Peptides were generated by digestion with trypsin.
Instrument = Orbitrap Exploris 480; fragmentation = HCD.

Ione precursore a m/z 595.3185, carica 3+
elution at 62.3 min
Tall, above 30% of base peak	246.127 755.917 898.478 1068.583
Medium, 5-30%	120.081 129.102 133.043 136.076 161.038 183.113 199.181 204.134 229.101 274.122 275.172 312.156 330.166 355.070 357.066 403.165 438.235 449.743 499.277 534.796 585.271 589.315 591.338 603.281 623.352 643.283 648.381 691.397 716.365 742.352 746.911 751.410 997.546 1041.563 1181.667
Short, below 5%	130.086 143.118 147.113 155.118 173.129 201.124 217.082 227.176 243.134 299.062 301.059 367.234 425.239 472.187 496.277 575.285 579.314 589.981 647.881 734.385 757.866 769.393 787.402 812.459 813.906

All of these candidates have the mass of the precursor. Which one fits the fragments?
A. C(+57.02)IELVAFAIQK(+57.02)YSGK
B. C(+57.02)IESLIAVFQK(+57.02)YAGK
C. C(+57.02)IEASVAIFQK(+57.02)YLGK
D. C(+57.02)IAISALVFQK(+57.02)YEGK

Chosen: B (C(+57.02)IESLIAVFQK(+57.02)YAGK). The number of matched b and y ions is 7 for A, 23 for B, 7 for C and 5 for D.

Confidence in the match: probable, 90%
Peak annotations: 147.11 y1, 204.13 y2, 275.17 y3, 438.24 y4, 623.35 y5, 751.41 y6, 898.48 y7, 449.74 y7^2, 997.55 y8, 499.28 y8^2, 1068.58 y9, 534.80 y9^2, 1181.67 y10, 591.34 y10^2, 647.88 y11^2, 691.40 y12^2, 755.92 y13^2, 812.46 y14^2, 274.12 b2, 403.17 b3, 603.28 b5, 716.37 b6, 787.40 b7, 129.10 y1-H2O, 130.09 y1-NH3, 734.39 y6-NH3, 746.91 y13-H2O^2, 472.19 b4-H2O, 585.27 b5-H2O, 769.39 b7-H2O, 133.04 a1, 246.13 a2, 575.29 a5, 589.32 precursor-H2O^3, 173.13 int(SL-CO), 183.11 int(SL-H2O), 199.18 int(LI-CO), 201.12 int(SL), 217.08 int(ES), 227.18 int(LI), 243.13 int(IE), 312.16 int(IES-H2O), 330.17 int(IES), 120.08 F immonium, 136.08 Y immonium, 648.38 y11^2+i